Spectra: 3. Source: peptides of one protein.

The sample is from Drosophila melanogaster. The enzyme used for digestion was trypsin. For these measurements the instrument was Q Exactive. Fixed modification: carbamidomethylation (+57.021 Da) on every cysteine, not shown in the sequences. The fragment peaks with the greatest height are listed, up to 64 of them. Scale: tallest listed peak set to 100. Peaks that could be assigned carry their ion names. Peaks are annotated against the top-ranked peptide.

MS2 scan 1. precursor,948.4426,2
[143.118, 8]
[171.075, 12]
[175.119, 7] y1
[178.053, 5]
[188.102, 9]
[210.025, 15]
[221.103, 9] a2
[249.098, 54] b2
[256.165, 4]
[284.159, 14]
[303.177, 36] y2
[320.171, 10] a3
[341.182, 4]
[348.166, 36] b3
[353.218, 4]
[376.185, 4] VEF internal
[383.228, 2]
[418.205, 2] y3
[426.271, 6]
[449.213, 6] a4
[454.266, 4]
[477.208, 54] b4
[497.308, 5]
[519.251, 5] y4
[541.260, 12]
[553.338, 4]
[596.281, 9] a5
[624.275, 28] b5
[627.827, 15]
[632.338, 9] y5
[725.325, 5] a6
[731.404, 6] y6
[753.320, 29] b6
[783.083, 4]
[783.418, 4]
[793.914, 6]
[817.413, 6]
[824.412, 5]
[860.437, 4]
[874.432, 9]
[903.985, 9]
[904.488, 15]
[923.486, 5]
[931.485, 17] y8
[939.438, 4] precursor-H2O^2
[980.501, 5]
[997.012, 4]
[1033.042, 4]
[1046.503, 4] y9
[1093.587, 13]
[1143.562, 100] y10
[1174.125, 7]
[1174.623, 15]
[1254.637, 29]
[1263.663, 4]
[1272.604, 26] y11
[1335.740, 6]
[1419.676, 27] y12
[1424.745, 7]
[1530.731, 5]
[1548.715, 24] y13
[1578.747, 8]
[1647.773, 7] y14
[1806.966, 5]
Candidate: (pyro)-QHVEFEPDAEVLTDQR
How sure: secure, 99%

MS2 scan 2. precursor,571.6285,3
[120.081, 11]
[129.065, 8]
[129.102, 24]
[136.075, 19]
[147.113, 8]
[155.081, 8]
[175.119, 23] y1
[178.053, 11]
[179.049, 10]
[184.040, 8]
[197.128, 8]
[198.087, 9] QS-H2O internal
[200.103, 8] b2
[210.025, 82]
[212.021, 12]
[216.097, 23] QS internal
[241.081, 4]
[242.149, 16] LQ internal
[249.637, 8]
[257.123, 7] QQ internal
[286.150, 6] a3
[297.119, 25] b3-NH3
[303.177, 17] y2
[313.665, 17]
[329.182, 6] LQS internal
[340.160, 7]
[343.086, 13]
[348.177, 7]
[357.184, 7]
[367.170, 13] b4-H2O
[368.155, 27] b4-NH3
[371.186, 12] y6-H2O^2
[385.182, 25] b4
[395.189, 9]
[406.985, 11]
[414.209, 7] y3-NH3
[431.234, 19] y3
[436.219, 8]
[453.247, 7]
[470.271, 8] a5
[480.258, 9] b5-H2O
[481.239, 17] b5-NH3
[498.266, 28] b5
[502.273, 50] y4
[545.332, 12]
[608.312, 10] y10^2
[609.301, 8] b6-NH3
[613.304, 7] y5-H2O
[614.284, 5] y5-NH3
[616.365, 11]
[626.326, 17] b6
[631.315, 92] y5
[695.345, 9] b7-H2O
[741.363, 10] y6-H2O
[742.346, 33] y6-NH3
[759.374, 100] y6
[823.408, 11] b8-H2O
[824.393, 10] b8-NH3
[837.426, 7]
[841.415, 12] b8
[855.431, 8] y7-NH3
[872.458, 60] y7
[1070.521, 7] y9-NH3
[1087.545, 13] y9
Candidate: QANALQSQLQEAQQR
How sure: secure, 99%

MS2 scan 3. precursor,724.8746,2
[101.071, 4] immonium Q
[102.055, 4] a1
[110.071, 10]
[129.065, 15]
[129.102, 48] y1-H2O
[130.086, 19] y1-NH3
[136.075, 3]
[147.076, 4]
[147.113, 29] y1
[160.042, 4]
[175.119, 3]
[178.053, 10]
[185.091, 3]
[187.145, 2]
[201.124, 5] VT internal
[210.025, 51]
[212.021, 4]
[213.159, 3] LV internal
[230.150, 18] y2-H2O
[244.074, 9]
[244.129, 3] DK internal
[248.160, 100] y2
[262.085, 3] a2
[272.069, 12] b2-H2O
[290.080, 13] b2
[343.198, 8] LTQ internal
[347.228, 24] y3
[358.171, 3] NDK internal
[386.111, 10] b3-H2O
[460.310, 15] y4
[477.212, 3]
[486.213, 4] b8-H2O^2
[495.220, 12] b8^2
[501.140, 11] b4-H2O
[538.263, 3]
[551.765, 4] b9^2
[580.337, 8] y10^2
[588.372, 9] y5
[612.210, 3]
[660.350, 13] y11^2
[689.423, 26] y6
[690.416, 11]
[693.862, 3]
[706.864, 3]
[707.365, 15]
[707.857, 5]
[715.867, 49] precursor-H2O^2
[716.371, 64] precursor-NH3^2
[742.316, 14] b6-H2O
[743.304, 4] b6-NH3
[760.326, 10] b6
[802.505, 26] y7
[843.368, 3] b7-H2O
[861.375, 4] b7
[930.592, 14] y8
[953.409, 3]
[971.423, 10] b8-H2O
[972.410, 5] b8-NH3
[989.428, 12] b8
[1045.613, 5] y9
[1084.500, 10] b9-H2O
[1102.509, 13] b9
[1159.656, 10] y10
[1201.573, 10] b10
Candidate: ECNDKLTQLVTK
How sure: secure, 99%

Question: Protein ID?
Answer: Aluminum tubes, isoform G (alt, Q960Y8).

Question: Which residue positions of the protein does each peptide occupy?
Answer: QHVEFEPDAEVLTDQR (111-126), QANALQSQLQEAQQR (612-626), ECNDKLTQLVTK (822-833).

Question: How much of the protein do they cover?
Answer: Sequence coverage: 43/874 residues, 5%.